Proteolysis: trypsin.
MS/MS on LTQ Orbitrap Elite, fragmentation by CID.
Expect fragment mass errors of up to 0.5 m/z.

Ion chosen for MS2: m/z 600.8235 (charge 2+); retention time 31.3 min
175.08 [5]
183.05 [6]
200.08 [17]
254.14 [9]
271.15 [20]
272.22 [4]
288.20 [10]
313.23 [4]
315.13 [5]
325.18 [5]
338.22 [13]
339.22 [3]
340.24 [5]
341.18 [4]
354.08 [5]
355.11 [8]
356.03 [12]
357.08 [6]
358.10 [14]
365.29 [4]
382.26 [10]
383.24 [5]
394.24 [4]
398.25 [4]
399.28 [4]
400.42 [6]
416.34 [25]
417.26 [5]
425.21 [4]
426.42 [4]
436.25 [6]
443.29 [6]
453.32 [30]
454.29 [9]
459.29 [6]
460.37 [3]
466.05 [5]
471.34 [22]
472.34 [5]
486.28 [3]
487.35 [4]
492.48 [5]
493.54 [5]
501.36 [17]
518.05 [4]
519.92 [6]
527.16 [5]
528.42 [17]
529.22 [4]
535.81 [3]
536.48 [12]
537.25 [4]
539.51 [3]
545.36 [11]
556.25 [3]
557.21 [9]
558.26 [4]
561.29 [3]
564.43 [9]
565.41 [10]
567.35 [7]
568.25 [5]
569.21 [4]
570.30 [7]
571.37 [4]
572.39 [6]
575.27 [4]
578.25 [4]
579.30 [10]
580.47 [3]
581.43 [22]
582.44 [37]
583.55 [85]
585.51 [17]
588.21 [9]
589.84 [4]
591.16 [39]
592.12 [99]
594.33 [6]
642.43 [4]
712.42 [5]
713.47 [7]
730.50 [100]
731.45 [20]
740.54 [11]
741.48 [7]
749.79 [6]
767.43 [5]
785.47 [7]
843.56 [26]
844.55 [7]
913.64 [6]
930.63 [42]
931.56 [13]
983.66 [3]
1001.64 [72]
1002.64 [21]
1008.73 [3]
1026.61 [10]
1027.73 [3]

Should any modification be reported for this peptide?
Negative.

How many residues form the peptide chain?
Its length is 11 residues.

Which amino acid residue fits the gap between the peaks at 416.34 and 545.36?
Subtraction gives 129.02, which matches the residue mass of glutamate (E) (129.04).

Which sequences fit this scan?
AQASIQGEQLR (confidence 0.99)

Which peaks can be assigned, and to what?
| m/z | ion |
|---|---|
| 200.08 | b2 |
| 254.14 | b3-NH3 |
| 271.15 | b3 |
| 288.20 | y2 |
| 340.24 | b4-H2O |
| 416.34 | y3 |
| 417.26 | y3 M+1 |
| 453.32 | b5-H2O |
| 471.34 | b5 |
| 472.34 | b5 M+1 |
| 501.36 | y9²⁺ |
| 528.42 | y4-NH3 |
| 545.36 | y4 |
| 565.41 | y10²⁺ |
| 581.43 | b6-H2O |
| 592.12 | p-H2O²⁺ |
| 712.42 | y6-H2O |
| 713.47 | y6-NH3 |
| 730.50 | y6 |
| 731.45 | y6 M+1 |
| 767.43 | b8-H2O |
| 785.47 | b8 |
| 843.56 | y7 |
| 844.55 | y7 M+1 |
| 930.63 | y8 |
| 931.56 | y8 M+1 |
| 983.66 | y9-H2O |
| 1001.64 | y9 |
| 1002.64 | y9 M+1 |
| 1026.61 | b10 |
| 1027.73 | b10 M+1 |

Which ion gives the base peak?
At m/z 730.50 the ion is y6, which denotes the last 6 residues (QGEQLR), charge 1+.

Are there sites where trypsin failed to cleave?
No missed sites.

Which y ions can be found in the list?
y2, y3, y4, y6, y7, y8, y9 and y10.